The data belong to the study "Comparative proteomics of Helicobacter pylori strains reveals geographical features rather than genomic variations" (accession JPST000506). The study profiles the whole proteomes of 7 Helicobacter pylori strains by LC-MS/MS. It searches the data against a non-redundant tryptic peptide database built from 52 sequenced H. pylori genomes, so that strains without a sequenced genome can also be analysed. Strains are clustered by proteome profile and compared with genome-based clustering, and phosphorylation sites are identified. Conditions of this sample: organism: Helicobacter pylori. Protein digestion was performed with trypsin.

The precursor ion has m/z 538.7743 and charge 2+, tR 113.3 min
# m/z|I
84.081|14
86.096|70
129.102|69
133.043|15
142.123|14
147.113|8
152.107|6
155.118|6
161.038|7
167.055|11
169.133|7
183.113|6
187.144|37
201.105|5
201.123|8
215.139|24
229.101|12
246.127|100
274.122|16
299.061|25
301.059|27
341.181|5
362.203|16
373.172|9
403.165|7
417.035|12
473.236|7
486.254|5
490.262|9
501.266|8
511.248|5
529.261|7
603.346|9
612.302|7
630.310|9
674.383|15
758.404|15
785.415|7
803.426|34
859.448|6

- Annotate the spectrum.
  147.11: y1
362.20: y3
490.26: y4
603.35: y5
674.38: y6
803.43: y7
274.12: b2
403.17: b3
129.10: y1-H2O
473.24: y4-NH3
785.42: y7-H2O
133.04: a1
246.13: a2
84.08: immonium K-NH3
86.10: immonium L/I

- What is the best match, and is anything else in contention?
  C[Carbamidomethyl]IEAIQSQK - 99%